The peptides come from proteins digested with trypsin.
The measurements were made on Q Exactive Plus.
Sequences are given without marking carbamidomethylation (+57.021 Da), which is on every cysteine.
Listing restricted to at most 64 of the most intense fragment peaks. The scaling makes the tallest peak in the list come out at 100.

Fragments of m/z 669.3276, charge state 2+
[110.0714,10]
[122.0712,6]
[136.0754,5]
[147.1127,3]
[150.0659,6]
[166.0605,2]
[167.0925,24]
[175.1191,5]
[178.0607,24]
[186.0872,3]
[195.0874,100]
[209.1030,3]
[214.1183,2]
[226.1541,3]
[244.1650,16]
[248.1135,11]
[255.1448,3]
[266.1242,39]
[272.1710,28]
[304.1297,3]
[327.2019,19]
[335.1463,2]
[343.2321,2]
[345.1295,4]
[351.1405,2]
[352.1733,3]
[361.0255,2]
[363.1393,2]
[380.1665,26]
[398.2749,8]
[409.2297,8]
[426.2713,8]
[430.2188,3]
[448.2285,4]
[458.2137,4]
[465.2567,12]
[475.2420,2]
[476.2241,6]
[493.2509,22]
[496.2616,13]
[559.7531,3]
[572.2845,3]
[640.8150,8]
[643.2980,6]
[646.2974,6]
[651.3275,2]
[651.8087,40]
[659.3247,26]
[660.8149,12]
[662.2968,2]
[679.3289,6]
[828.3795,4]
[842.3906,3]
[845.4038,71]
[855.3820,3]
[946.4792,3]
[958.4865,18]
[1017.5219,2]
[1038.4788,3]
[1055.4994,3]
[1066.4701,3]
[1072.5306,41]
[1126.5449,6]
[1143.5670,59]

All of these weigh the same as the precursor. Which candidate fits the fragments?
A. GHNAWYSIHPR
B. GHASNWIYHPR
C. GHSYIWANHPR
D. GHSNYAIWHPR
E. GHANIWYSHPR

GHANIWYSHPR, listed as E. How many b and y ions does each candidate match? 10 for A, 11 for B, 8 for C, 8 for D and 17 for E.

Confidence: confident
What each peak is:
  175.1191 y1
  272.1710 y2
  409.2297 y3
  496.2616 y4
  659.3247 y5
  845.4038 y6
  958.4865 y7
  1072.5306 y8
  1143.5670 y9
  572.2845 y9^2+
  640.8150 y10^2+
  195.0874 b2
  266.1242 b3
  380.1665 b4
  493.2509 b5
  679.3289 b6
  842.3906 b7
  255.1448 y2-NH3
  828.3795 y6-NH3
  1055.4994 y8-NH3
  1126.5449 y9-NH3
  248.1135 b3-H2O
  363.1393 b4-NH3
  475.2420 b5-H2O
  476.2241 b5-NH3
  662.2968 b6-NH3
  167.0925 a2
  352.1733 a4
  465.2567 a5
  660.8149 parent-NH3^2+
  186.0872 int. AN
  209.1030 int. HA
  110.0714 immonium H
  136.0754 immonium Y